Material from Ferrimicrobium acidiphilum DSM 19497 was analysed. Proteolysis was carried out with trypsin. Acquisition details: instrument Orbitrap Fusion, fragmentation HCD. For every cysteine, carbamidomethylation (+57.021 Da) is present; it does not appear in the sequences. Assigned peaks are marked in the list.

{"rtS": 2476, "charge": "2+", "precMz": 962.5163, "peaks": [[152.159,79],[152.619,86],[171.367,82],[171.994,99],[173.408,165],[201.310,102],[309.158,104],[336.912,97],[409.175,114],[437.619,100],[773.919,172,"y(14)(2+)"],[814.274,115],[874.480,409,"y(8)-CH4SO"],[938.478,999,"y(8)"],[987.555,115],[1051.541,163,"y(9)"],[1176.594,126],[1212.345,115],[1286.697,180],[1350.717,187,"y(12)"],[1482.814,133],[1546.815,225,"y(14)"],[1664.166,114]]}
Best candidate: IYTPVGELLPGM[+15.9949]SYLVR (prob. 90%)
Theoretical neutral mass: 1923.0176 Da | Mass error: +0.2 ppm | Share of listed intensity explained: 53% | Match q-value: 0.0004 | From protein: L-glutamate gamma-semialdehyde dehydrogenase (rocA2, A0A0D8FUP3) | Taxon: Ferrimicrobium acidiphilum